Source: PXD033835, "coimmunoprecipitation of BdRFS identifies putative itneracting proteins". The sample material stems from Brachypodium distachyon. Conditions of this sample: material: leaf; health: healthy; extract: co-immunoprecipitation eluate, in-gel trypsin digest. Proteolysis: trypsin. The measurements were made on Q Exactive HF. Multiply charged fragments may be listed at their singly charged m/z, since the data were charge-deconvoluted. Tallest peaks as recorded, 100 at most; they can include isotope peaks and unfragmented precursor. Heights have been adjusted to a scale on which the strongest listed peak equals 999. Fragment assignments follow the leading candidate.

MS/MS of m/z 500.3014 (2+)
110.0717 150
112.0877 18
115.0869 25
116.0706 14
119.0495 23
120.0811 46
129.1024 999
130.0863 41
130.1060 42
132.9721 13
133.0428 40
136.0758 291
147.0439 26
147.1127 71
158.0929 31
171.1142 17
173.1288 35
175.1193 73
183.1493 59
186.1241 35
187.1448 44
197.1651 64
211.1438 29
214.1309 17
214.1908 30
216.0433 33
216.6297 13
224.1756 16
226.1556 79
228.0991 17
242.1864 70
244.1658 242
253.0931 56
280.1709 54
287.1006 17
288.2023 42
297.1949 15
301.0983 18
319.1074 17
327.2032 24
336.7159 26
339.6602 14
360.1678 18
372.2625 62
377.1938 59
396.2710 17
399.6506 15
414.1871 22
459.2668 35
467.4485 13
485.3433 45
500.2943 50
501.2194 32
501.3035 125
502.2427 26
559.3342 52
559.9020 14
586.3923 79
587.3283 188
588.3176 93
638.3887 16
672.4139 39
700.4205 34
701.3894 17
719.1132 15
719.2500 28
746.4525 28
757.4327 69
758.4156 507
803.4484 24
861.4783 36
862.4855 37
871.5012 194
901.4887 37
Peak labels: {"175.1193": "y1 +R", "459.2668": "y4 +NIG", "701.3894": "y6 +IE", "758.4156": "y7 +G", "871.5012": "y8 +I", "242.1864": "b2 +KI", "158.0929": "y1-NH3", "214.1309": "y2-H2O", "224.1756": "b2-H2O", "214.1908": "a2", "112.0877": "immonium R-NH3"}
Leading candidate: KIGIENIGR (99%)
Mods: none | Explained intensity: 20% | Bond coverage: 5 of 8 | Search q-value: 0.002 | Precursor neutral mass: 998.588 Da | Order not fixed by the main ion series: I4-E5, N6-G8